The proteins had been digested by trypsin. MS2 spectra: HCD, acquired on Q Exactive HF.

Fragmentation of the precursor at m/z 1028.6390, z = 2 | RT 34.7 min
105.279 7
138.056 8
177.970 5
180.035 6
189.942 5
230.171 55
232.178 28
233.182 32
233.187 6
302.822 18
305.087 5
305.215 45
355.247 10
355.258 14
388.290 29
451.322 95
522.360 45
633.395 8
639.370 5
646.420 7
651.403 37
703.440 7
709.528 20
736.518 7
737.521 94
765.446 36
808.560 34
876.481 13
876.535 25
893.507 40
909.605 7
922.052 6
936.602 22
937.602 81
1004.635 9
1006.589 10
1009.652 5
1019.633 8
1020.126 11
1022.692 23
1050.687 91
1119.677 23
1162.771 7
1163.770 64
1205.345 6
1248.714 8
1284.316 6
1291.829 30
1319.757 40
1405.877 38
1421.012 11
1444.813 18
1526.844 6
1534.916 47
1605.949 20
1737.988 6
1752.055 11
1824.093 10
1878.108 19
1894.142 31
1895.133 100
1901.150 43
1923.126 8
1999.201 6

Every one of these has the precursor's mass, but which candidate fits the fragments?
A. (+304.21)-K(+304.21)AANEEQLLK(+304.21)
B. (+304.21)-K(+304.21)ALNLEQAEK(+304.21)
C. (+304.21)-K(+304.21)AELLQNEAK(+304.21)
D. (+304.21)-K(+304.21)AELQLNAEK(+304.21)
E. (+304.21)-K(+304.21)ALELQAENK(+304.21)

Best fit: C

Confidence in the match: high
Fragment assignments: 451.322: y_1 | 737.521: b_1 | 1050.687: b_4 | 937.602: b_3 | 1163.770: b_5 | 1534.916: b_8 | 305.215: intact tag | 522.360: y_2 | 893.507: y_5 | 1319.757: y_9 | 1405.877: b_7 | 651.403: y_3 | 765.446: y_4 | 808.560: b_2 | 1291.829: b_6 | 1119.677: y_7 | 1022.692: a_4 | 1605.949: b_9 | 709.528: a_1 | 876.481: y_5-17 | 1020.126: precursor-17^2+ | 1006.589: y_6 | 1019.633: precursor-18^2+ | 1248.714: y_8 | 633.395: y_3-18 | 909.605: a_3 | 646.420: b_6^2+ | 703.440: b_7^2+